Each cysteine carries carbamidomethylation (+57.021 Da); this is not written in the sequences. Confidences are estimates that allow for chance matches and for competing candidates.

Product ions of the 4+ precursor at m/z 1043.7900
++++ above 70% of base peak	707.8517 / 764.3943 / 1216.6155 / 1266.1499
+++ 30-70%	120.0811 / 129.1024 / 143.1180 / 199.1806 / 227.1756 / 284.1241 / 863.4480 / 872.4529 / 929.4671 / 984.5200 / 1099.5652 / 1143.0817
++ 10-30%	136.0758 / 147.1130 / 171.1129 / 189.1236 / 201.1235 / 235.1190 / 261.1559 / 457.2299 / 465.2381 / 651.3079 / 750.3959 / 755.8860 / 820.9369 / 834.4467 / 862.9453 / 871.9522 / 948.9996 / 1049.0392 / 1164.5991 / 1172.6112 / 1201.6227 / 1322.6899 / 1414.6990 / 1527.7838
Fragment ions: 120.0811 [imm F] | 129.1024 [y1-H2O] | 147.1130 [y1] | 199.1806 [a2] | 201.1235 [internal LS] | 227.1756 [b2] | 261.1559 [y2] | 457.2299 [b4] | 465.2381 [y9++] | 707.8517 [b12++] | 755.8860 [b13-NH3++] | 764.3943 [b13++] | 820.9369 [b14++] | 834.4467 [y15++] | 929.4671 [y9] | 948.9996 [y17++] | 984.5200 [y18++] | 1049.0392 [y19++] | 1099.5652 [y20++] | 1143.0817 [y21++] | 1216.6155 [y22++] | 1266.1499 [y23++] | 1322.6899 [y24++] | 1414.6990 [b12] | 1527.7838 [b13]
Candidates:
1) ILDDLSPRDQFNLIVFSTEATQWRPSLVPASAENVNK at M+1: 0.90
Mods: none
Formula: C186H292N50O59
Calculated mass: 4170.1386 Da
Organism: Homo sapiens
Observed mass: 4171.131 Da (M+1 peak)

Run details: The sample was prepared from Homo sapiens. Conditions of this sample: material: blood plasma; clinical group: obesity; extract: undepleted plasma digest. Enzyme: trypsin. Fragmentation used: HCD.